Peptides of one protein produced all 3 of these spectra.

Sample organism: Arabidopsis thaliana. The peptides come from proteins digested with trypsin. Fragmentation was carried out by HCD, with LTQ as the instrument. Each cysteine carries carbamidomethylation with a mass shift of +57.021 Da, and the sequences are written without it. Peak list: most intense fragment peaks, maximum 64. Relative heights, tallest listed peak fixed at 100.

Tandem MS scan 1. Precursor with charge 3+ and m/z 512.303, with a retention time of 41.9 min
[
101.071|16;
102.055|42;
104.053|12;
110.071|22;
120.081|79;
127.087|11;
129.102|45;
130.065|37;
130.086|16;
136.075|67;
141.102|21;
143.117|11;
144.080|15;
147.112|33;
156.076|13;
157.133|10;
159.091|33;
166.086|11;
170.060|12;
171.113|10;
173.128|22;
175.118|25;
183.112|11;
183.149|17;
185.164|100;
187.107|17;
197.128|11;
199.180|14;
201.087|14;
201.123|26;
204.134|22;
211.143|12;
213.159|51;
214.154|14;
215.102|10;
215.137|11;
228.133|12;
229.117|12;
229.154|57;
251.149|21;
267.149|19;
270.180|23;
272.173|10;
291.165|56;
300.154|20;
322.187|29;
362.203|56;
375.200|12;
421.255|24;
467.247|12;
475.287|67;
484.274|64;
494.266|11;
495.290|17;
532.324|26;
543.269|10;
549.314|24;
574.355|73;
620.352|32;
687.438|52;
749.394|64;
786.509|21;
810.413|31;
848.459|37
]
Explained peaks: 147.112 y1+; 204.134 y2+; 291.165 y3+; 362.203 y4+; 475.287 y5+; 574.355 y6+; 687.438 y7+; 786.509 y8+; 251.149 b2+; 322.187 b3+; 421.255 b4+; 549.314 b5+; 620.352 b6+; 749.394 b7+; 375.200 b7++; 848.459 b8+; 129.102 y1-H2O+; 130.086 y1-NH3+; 187.107 y2-NH3+; 300.154 internal AEV; 101.071 imm Q; 102.055 imm E; 110.071 imm H
Possible peptides: {"IHAVQAEVLVLASGK": "99%"}

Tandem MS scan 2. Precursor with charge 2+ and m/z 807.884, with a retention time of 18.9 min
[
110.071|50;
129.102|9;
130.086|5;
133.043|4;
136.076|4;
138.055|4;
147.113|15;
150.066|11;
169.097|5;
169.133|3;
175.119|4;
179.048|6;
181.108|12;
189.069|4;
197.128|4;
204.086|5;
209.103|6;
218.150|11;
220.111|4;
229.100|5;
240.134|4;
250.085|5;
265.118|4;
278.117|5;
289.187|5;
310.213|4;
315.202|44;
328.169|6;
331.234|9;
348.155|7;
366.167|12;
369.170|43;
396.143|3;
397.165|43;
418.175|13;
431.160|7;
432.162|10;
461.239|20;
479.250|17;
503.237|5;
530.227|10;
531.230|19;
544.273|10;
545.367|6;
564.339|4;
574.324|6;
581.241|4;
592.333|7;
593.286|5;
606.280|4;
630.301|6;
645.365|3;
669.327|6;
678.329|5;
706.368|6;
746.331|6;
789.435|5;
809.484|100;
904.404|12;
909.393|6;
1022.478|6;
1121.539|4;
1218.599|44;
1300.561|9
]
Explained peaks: 147.113 y1+; 218.150 y2+; 315.202 y3+; 544.273 y5+; 746.331 y7+; 909.393 y8+; 1022.478 y9+; 1121.539 y10+; 1218.599 y11+; 678.329 y12++; 189.069 b2+; 397.165 b4+; 593.286 b6+; 706.368 b7+; 1300.561 b12+; 129.102 y1-H2O+; 130.086 y1-NH3+; 669.327 y12-H2O++; 369.170 a4+; 310.213 internal PVL; 110.071 imm H; 136.076 imm Y
Possible peptides: {"GMAHPVLYSDNDPAK": "99%"}

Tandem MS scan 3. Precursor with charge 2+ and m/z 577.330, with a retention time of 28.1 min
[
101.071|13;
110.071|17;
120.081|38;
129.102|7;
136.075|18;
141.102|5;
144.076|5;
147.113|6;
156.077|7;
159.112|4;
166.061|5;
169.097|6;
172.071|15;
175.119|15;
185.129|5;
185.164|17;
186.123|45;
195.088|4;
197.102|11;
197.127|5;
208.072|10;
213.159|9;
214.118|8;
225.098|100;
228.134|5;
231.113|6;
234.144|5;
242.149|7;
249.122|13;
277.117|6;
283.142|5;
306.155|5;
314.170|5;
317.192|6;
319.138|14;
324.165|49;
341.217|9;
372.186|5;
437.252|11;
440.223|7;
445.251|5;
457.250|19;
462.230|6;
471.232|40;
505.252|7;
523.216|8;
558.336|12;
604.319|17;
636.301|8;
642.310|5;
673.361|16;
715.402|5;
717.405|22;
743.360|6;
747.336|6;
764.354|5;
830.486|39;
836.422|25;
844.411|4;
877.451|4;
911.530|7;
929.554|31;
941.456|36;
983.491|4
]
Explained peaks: 175.119 y1+; 457.250 y5+; 604.319 y6+; 717.405 y7+; 830.486 y8+; 929.554 y9+; 225.098 b2+; 324.165 b3+; 437.252 b4+; 440.223 y5-NH3+; 306.155 b3-H2O+; 197.102 a2+; 185.164 internal VL-CO; 213.159 internal VL; 110.071 imm H; 120.081 imm F
Possible peptides: {"SHVLLFPGGAR": "99%"}
Likely co-fragmented peptide: NGFYDLQAAR/2 at m/z 577.78, with 172.071 b2+; 317.192 y3+; 319.138 b3+; 445.251 y4+; 558.336 y5+; 673.361 y6+; 836.422 y7+; 983.491 y8+

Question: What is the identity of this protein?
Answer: Phytyl ester synthase 1, chloroplastic (PES1, Q9ZVN2).

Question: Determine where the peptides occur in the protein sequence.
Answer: IHAVQAEVLVLASGK (322-336), GMAHPVLYSDNDPAK (477-491), SHVLLFPGGAR (520-530).

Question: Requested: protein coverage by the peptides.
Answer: Coverage: 41 of 704 residues, 6%.